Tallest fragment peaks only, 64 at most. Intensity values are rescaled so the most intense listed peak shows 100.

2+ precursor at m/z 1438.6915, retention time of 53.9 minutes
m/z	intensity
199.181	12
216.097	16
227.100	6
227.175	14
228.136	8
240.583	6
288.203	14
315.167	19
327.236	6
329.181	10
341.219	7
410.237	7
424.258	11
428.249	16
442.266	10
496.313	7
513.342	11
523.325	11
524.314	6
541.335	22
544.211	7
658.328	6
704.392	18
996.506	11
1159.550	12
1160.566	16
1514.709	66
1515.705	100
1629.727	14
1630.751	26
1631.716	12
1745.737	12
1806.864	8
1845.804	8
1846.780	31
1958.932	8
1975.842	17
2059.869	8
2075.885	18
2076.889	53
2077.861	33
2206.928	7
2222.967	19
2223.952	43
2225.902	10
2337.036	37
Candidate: ILSQVLFTETDDPEEYYESLSELR 0.99
Chemical formula: C128H194N28O47
Calculated monoisotopic mass: 2875.3651 Da
Error: +1.2 ppm
Intensity explained: 56%
Source protein: Junction-mediating and -regulatory protein (JMY, Q8N9B5)
Order taken from the database: S3-Q4, T8-E9, T10-D11, P13-Y16, Y17-E18, S19-E22, L23-R24
Peaks accounted for:
a2 199.181
b2 227.175
y2 288.203
SQV internal 315.167
LSQ internal 329.181
QVL internal 341.219
b4-18 424.258
LSQV internal 428.249
b4 442.266
a5 513.342
b5-18 523.325
b5-17 524.314
b5 541.335
y6 704.392
y8 996.506
y12 1514.709
y12 M+1 1515.705
y13 1629.727
y15 1845.804
y17 2075.885
y18 2222.967
y18 M+1 2223.952

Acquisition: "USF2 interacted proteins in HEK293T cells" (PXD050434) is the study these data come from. The origin of the sample is Homo sapiens. Recorded for this sample: strain: HEK293T; material: cells; genotype: overexpression of GFP-USF2; treatment: GFP-Trap pull-down (bait GFP-USF2); extract: GFP-Trap eluate. The digestion used trypsin. The spectra come from Orbitrap Exploris 240, and fragmentation was by HCD.